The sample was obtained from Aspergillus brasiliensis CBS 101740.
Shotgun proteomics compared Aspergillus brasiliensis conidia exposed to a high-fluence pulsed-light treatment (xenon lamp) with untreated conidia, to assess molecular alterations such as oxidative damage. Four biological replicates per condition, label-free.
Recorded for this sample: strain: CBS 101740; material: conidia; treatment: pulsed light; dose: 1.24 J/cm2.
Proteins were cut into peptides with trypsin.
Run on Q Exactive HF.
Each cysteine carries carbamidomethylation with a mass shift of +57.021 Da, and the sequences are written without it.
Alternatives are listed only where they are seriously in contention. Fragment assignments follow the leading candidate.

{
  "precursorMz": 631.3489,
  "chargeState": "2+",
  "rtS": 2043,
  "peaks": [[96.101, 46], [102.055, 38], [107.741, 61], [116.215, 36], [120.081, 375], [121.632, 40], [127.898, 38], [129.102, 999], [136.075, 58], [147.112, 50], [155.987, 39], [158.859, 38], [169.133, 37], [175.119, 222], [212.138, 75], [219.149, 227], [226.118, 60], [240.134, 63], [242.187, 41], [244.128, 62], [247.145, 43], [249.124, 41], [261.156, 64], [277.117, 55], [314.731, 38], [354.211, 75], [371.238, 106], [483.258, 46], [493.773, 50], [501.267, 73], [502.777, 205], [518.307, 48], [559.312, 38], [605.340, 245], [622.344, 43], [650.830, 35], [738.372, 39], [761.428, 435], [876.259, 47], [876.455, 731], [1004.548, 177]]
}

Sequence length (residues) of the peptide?
A total of 12 residues.

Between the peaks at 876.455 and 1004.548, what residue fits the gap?
Gap: 128.093 | Match: lysine (K) | Residue mass: 128.095

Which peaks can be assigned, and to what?
y1 +R at 175.119, y3 +PV at 371.238, y4 +F at 518.307, y5 +S at 605.340, y7 +GV at 761.428, y8 +D at 876.455, y9 +K at 1004.548, y9²⁺ at 502.777, b5 at 501.267, y3-NH3 at 354.211, y9-H2O²⁺ at 493.773, b3-H2O at 240.134, b5-H2O at 483.258, parent-H2O²⁺ at 622.344, int(IK) at 242.187, int(KD) at 244.128, immonium F at 120.081

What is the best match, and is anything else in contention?
GSIKDGVSFPVR (confidence 99%)